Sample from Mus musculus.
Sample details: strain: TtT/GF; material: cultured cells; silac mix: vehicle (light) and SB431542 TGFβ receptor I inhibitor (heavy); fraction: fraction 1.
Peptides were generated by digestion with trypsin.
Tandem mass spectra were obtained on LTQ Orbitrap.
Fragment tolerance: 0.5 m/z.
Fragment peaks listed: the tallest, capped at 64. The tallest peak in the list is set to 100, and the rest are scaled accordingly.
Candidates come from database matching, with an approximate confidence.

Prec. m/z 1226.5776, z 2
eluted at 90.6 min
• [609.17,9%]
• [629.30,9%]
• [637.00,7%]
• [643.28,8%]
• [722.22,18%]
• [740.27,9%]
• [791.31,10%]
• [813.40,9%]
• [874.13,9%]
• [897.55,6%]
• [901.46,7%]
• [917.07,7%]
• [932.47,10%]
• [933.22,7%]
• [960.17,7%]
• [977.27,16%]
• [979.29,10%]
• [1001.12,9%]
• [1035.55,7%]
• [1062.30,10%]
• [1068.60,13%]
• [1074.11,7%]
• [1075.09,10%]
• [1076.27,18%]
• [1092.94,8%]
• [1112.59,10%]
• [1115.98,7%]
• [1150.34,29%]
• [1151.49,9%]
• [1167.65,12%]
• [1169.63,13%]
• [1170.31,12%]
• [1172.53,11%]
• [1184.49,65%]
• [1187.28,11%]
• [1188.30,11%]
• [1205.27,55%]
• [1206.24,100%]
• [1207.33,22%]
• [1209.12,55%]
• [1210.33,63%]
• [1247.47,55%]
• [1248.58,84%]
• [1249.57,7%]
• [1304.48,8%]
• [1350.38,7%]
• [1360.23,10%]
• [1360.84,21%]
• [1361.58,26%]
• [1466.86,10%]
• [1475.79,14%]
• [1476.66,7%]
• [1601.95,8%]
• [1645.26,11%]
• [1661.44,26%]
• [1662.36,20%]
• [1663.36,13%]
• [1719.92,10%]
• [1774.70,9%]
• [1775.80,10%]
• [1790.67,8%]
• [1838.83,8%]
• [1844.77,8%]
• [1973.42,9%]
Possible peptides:
1. WMEAC[Carbamidomethyl]LGEDLPPTTELEEGLR[Label:13C(6)]: highly likely, 90%
Molecular formula: C99[13C]6H164N26O37S2 | Calculated mass: 2451.1393 Da | Precursor error: +0.5 ppm | Cleavages seen: 7 of 20 | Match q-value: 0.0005 | Neutral mass: 2451.141 Da | Residues the ladder does not order: W1-C5, G7-E8, D9-L10, P12-E15, E17-R21
Explained peaks: 609.17 (y5), 722.22 (y6), 1150.34 (y10), 1247.47 (y11), 1475.79 (y13), 1661.44 (y15), 1774.70 (y16), 791.31 (b6), 977.27 (b8), 1205.27 (b10), 1035.55 (y9-H2O), 960.17 (b8-NH3), 1074.11 (b9-H2O), 1187.28 (b10-H2O), 1151.49 (y10 M+1), 1476.66 (y13 M+1), 1662.36 (y15 M+1), 1775.80 (y16 M+1)